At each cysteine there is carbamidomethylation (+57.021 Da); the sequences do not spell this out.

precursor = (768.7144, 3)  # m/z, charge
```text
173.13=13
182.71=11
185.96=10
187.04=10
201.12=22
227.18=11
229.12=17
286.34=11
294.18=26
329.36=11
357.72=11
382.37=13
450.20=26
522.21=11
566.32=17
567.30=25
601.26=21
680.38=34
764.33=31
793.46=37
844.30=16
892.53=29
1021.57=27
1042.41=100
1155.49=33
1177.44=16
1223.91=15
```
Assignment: VDRDDYYDLQEVLLCLFK
Conf.: 99%
Modifications: only the fixed ones
Elemental formula: C104H158N24O33S
Error: +3.0 ppm
Bonds covered: 10 of 17
Neutral mass: 2303.121 Da
Fragment matches: 294.18 [y2], 567.30 [y4], 680.38 [y5], 793.46 [y6], 892.53 [y7], 1021.57 [y8], 601.26 [b5], 764.33 [b6], 1042.41 [b8], 1155.49 [b9], 566.32 [y9-H2O 2+], 201.12 [internal DL-CO], 227.18 [internal LL], 229.12 [internal DL]

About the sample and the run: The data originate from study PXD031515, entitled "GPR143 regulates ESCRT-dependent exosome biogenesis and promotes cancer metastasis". Species of origin: Homo sapiens. The study asks how the atypical GPCR GPR143 controls ESCRT-dependent exosome biogenesis and exosome cargo in cancer cells. Proteins from either purified exosomes or GPR143-FLAG immunoprecipitates were separated by SDS gel, sliced and analysed by LC-MS/MS. The runs appear to compare GPR143-overexpressing samples (O) with vector controls (V), two samples each cut into nine gel slices. Instrument for these spectra: Q Exactive.